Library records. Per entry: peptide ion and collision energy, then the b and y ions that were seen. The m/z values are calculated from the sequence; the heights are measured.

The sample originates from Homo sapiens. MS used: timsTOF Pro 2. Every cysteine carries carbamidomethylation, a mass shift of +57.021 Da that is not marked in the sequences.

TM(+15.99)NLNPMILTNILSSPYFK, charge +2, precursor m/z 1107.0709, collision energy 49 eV
476.217	920	b4+
728.361	657	y6+
818.354	381	b7+
931.438	999	b8+
1068.572	946	y9+
1282.704	618	y11+

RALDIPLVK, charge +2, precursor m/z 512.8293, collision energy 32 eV
456.257	522	b4+
456.318	620	y4+
569.341	908	b5+
569.402	575	y5+
666.393	643	b6+
779.477	999	b7+
878.546	855	b8+

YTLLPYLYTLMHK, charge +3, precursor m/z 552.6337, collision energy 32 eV
284.172	868	y2+
415.212	644	y3+
528.296	448	y4+
583.307	327	y9++
588.339	318	b5+
629.344	999	y5+
792.407	541	y6+
905.491	710	y7+

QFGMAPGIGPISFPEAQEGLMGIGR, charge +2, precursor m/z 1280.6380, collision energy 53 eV
402.246	658	y4+
533.286	547	y5+
535.233	500	b5+
646.370	484	y6+
689.308	547	b7+
703.392	460	y7+
802.392	999	b8+
1031.530	412	y10+
1069.550	341	b11+
1257.626	491	y12+
1303.650	444	b13+

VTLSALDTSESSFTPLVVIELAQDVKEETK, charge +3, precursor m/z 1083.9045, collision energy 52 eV
377.203	478	y3+
401.239	559	b4+
472.277	314	b5+
524.269	547	y9++
585.361	792	b6+
634.341	773	y5+
645.333	635	y11++
700.388	333	b7+
751.409	584	y13++
801.435	446	b8+
848.436	283	y7+
956.536	659	y17++
976.495	126	y8+
1017.510	302	b10+
1030.070	509	y18++
1047.532	999	y9+
1073.586	390	y19++
1104.542	320	b11+
1117.102	798	y20++
1160.616	584	y10+
1181.623	729	y21++
1275.663	270	y23++
1289.658	333	y11+
1333.176	603	y24++
1389.718	515	y25++
1468.753	779	y27++
1501.811	232	y13+

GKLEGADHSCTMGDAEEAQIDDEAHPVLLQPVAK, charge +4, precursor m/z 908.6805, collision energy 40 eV
218.150	475	y2+
299.208	230	b3+
414.271	406	y4+
428.250	625	b4+
448.217	630	b9++
482.813	566	y9++
542.330	347	y5+
551.343	433	y10++
556.309	374	b6+
578.756	518	b11++
586.861	769	y11++
644.276	433	b12++
655.414	272	y6+
671.336	208	b7+
672.787	475	b13++
730.301	646	b14++
765.819	224	b15++
766.409	48	y14++
768.498	315	y7+
808.395	240	b8+
822.951	406	y15++
830.341	588	b16++
867.566	342	y8+
886.981	940	y16++
894.862	438	b17++
895.427	454	b9+
922.499	999	y17++
930.380	390	b18++
964.619	289	y9+
987.021	588	y18++
994.410	491	b19++
1050.952	363	b20++
1051.542	604	y19++
1055.458	395	b10+
1087.060	572	y20++
1101.678	374	y10+
1144.574	550	y21++
1156.505	374	b11+
1173.085	491	y22++
1238.605	636	y23++
1266.018	523	b24++
1289.129	406	y24++
1459.594	96	b14+
1530.631	363	b15+

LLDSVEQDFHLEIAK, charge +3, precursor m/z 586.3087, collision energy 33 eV
218.150	560	y2+
331.234	214	y3+
342.202	218	b3+
355.713	303	y6++
429.234	314	b4+
429.248	296	y7++
460.277	610	y4+
550.790	278	y9++
573.361	589	y5+
615.312	371	y10++
649.325	118	b11++
664.846	260	y11++
708.362	225	y12++
710.420	268	y6+
765.875	999	y13++
822.417	282	y14++
857.488	542	y7+
972.515	482	y8+
1100.573	243	y9+
1229.616	475	y10+
1328.684	32	y11+
1415.717	89	y12+

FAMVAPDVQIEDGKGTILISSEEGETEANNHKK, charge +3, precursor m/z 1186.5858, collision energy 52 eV
420.720	86	y7++
520.259	480	b5+
732.339	96	b7+
1029.011	86	y19++
1127.544	547	y10+
1243.604	999	y23++
1256.587	471	y11+
1300.146	643	y24++
1519.749	643	y28++
1555.268	480	y29++

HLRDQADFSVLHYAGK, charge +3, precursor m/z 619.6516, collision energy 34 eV
288.150	245	y5++
325.672	238	b5++
361.191	434	b6++
418.704	573	b7++
437.743	332	y8++
438.235	339	y4+
492.238	328	b8++
511.277	456	y9++
522.278	434	b4+
535.754	780	b9++
568.790	234	y10++
575.294	746	y5+
585.289	309	b10++
604.309	377	y11++
641.831	350	b11++
650.337	162	b5+
668.338	350	y12++
688.378	999	y6+
710.360	524	b12++
721.374	215	b6+
787.446	535	y7+
791.892	332	b13++
827.410	253	b14++
836.401	366	b7+
855.921	328	b15++
860.444	287	y15++
874.478	268	y8+
983.469	38	b8+
1021.547	275	y9+
1070.501	249	b9+
1136.573	109	y10+
1169.570	241	b10+
1282.654	158	b11+
1419.713	109	b12+